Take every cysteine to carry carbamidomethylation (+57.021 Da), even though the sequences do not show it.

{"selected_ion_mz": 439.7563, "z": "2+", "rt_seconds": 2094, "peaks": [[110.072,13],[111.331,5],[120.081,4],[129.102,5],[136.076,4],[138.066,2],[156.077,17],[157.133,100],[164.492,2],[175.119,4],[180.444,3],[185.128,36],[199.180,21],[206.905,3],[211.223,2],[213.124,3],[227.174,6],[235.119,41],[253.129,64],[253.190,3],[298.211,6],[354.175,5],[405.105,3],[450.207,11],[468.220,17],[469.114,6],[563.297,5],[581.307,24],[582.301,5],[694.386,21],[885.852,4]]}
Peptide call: AIILNTPH, confident
Molecular formula: C40H67N11O11
Error: -4.7 ppm
Intensity explained: 88%
Bond coverage: 6 of 7
Taxon: Homo sapiens
Marked peaks:
* 110.072 = immonium H
* 138.066 = y1-H2O
* 156.077 = y1
* 157.133 = a2
* 185.128 = b2
* 199.180 = int(II-CO)
* 227.174 = int(II)
* 235.119 = y2-H2O
* 253.129 = y2
* 298.211 = b3
* 354.175 = y3
* 450.207 = y4-H2O
* 468.220 = y4
* 563.297 = y5-H2O
* 581.307 = y5
* 694.386 = y6

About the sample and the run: Sample: Homo sapiens. Note that fragmentation was by HCD.